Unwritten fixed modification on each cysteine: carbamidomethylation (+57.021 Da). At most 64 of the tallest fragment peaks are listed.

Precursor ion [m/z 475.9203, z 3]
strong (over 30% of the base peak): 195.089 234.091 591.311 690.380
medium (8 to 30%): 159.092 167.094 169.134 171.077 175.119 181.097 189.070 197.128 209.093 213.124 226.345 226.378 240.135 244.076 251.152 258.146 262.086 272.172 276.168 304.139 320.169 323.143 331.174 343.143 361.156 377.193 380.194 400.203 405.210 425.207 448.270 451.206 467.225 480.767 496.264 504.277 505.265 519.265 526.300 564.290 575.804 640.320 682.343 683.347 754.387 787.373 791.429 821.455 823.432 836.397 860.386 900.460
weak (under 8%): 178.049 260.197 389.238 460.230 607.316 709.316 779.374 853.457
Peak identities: 480.767: y8++, 519.265: b9++, 526.300: y4, 181.097: a2, 787.373: b7, 640.320: b11++, 258.146: y2-H2O, 209.093: b2, 575.804: b10++, 900.460: b8, 389.238: y3
Best match: (-17.03)-QPEKPSHLHLEK 0.90
Mods: cyclisation to pyroglutamate on the N-terminus | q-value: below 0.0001 | Precursor neutral mass: 1424.739 Da
Another precursor seems to contribute: CTVSVETR [z=2] - 175.119: y1, 262.086: b2, 276.168: y2, 361.156: b3, 405.210: y3, 504.277: y4, 591.311: y5, 690.380: y6, 791.429: y7

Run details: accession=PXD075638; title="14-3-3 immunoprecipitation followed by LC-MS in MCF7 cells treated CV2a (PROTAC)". The sample was sourced from Homo sapiens. Cleavage enzyme: trypsin. Fragment spectra were generated by HCD and measured on Orbitrap Exploris 480.